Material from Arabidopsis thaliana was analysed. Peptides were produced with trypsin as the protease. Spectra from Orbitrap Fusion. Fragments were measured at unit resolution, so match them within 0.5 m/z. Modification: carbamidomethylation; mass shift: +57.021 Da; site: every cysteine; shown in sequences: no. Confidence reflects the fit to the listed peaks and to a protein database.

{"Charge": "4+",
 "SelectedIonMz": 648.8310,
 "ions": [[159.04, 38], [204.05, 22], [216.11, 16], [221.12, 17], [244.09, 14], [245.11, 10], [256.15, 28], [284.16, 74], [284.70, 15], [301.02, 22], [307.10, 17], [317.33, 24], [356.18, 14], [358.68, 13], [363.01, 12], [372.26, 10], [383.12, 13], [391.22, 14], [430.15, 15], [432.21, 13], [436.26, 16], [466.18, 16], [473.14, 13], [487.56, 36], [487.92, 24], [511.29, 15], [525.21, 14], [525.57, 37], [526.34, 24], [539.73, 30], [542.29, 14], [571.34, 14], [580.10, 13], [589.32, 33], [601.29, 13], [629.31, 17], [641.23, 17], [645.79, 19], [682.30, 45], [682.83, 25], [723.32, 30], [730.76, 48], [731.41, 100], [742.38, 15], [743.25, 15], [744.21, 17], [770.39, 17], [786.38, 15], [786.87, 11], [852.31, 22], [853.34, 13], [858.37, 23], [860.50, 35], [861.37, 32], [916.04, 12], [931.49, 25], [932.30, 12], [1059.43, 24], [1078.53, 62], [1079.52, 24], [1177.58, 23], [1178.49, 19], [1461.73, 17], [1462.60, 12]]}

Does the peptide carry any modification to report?
None.

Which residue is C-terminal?
Lysine, K.

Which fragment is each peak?
204.05 (y2 +GK), 317.33 (y3 +L), 432.21 (y4 +D), 723.32 (y7 +AGY), 860.50 (y8 +H), 931.49 (y9 +A), 1078.53 (y10 +F), 539.73 (y10++), 1177.58 (y11 +V), 589.32 (y11++), 682.30 (y12++ +W), 730.76 (y13++ +P), 487.56 (y13+++), 852.31 (y15++ +NE), 742.38 (b6), 786.38 (y14-H2O++), 511.29 (b4-NH3), 159.04 (Imm-W), 932.30 (y9 iso1), 1079.52 (y10 iso1), 1178.49 (y11 iso1)

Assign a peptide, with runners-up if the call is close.
* VKNWITFNEPWVFAHAGYDLGK (confidence 99%)

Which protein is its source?
Beta-glucosidase 21 (BGLU21, Q9C525), residues 196 to 217; the same sequence is also encoded elsewhere (other genes: 1).

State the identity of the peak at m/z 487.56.
m/z: 487.56 | Ion: y13+++ | Description: the last 13 residues (PWVFAHAGYDLGK), charge 3+

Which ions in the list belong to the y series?
y2, y3, y4, y7, y8, y9, y10, y11, y12, y13 and y15.